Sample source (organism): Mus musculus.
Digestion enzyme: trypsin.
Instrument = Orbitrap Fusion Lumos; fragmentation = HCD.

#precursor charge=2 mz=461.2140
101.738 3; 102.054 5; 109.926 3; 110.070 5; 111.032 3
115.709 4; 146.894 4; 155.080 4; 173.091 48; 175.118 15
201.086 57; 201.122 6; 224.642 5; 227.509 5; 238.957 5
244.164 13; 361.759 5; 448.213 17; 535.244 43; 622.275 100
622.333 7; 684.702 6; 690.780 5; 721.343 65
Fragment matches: 175.118: y1 | 448.213: y4 | 535.244: y5 | 622.275: y6 | 721.343: y7 | 201.086: b2 | 173.091: a2 | 102.054: immonium E
Rank 1: AEVSSGSER
Confidence: 99%
Modifications: none
Precursor mass error: -7.0 ppm
From protein: Adenylate kinase isoenzyme 1 (Ak1, Q9R0Y5)
Protein positions: 45-53
Protein's organism: Mus musculus
Observed mass: 920.413 Da